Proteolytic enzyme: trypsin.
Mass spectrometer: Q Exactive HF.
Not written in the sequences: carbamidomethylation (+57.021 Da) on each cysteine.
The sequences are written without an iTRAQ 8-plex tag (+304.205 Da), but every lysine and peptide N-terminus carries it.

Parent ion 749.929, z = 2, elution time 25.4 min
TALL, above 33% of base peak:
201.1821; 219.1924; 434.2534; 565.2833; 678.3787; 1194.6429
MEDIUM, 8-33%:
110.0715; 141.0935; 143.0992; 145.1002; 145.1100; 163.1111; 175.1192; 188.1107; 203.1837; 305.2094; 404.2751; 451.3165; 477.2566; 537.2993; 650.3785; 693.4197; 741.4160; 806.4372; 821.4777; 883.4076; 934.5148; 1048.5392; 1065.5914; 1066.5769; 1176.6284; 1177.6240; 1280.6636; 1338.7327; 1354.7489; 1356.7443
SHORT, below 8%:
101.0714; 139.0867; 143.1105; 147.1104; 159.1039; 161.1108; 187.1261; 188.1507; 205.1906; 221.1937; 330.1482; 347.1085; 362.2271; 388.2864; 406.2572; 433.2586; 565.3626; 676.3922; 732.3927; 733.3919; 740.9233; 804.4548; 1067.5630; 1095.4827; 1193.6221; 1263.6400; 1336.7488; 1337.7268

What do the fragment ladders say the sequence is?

A neutral mass of 1497.843 Da follows from the precursor at m/z 749.929 with charge 2+.

In the y series, reading runs from the C-terminus and begins at water plus a proton (19.018):
y1 451.3165: +432.2987 = K(+304.21)
y2 565.3626: +114.0461 = N
y3 693.4197: +128.0571 = Q
y4 821.4777: +128.0580 = Q
y6 1065.5914: +244.1137 = tentatively F + P, or L/I + M, order unknown
Gap from the last y ion to MH+: 433.26 = E with the terminal +304.21

Reading from the N-terminal end, the b series starts at a proton (1.007):
b1 434.2534: +433.2461 = E with the terminal +304.21
b3 678.3787: +244.1253 = tentatively F + P, or L/I + M, order unknown
b4 806.4372: +128.0585 = Q
b6 1048.5392: +242.1020 = tentatively N + Q, order unknown
Remaining mass between the last b ion and MH+ - H2O: 432.30 = K(+304.21)

Reading, N- to C-terminus: E<gap 244.1253>QQNK (unresolved stretches are given as masses).

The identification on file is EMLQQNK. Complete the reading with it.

The gap of 244.1253 is ML, calculated 244.125.
Peptide mass: 1497.843 Da (calculated).

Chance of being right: 0.95
Fragment ions: 101.0714 [imm Q], 406.2572 [a1], 434.2534 [b1], 451.3165 [y1], 537.2993 [a2], 565.3626 [y2], 650.3785 [a3], 676.3922 [y3-NH3], 678.3787 [b3], 693.4197 [y3], 740.9233 [precursor-H2O^2], 741.4160 [precursor-NH3^2], 804.4548 [y4-NH3], 806.4372 [b4], 821.4777 [y4], 1048.5392 [b6], 1065.5914 [y6]